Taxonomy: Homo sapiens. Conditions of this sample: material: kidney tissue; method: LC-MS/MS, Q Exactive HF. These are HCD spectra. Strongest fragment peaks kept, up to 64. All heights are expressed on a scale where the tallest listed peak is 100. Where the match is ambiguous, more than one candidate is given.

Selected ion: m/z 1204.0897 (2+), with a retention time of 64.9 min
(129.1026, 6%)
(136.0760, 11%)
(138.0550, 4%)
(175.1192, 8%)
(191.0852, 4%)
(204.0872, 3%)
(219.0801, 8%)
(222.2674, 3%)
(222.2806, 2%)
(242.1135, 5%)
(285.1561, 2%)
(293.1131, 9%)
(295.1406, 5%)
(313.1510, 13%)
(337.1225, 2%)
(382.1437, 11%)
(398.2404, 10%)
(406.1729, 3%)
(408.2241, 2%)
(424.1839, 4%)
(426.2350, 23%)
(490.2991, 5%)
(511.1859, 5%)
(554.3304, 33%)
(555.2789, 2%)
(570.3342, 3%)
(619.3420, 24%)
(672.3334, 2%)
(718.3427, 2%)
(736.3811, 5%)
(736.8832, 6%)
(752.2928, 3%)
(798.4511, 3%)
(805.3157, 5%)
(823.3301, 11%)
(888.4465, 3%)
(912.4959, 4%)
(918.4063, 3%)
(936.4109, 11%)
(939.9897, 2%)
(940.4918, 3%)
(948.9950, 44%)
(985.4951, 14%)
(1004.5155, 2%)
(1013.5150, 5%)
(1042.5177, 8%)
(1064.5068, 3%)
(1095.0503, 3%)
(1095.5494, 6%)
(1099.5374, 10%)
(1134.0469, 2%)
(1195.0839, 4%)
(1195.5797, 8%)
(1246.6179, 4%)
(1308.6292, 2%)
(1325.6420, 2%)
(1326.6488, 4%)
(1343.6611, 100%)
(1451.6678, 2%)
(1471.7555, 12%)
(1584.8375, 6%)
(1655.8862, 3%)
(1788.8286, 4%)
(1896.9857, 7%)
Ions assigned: immonium Y = 136.0760; y(1) = 175.1192; a(2) = 191.0852; b(2) = 219.0801; internal PGS = 242.1135; internal YE = 293.1131; internal PGSA = 313.1510; b(3) = 382.1437; internal PGSAL = 426.2350; y(4) = 490.2991; b(4) = 511.1859; internal PGSALK = 554.3304; y(5) = 619.3420; y(13) 2+ = 672.3334; y(14) 2+ = 736.3811; y(14) 2+ isotope = 736.8832; b(7) = 752.2928; b(8)-H2O = 805.3157; b(8) = 823.3301; y(8) = 888.4465; b(9)-H2O = 918.4063; b(9) = 936.4109; y(19)-H2O 2+ = 939.9897; y(19)-H2O 2+ isotope = 940.4918; y(19) 2+ = 948.9950; y(9) = 985.4951; y(20)-H2O 2+ = 1004.5155; y(20) 2+ = 1013.5150; y(10) = 1042.5177; b(10) = 1064.5068; y(21) 2+ = 1095.0503; y(21) 2+ isotope = 1095.5494; y(11) = 1099.5374; parent-H2O 2+ = 1195.0839; parent-NH3 2+ = 1195.5797; y(12) = 1246.6179; b(12) = 1308.6292; y(13)-H2O = 1325.6420; y(13) = 1343.6611; y(14) = 1471.7555; y(15) = 1584.8375; y(16) = 1655.8862; b(18) = 1788.8286; y(19) = 1896.9857
Proposed sequence: SMYEPGSALKPFGGPPGDELTTR (confident, 99%)
Modified residues: none
Calculated monoisotopic mass: 2406.1526 Da
Mass error: +5.1 ppm
Bonds covered: 15 of 22
Protein's organism: Homo sapiens
Measured neutral mass: 2406.165 Da
Order not shown by the fragments: S1-M2, P5-S7, P16-D18, L20-T22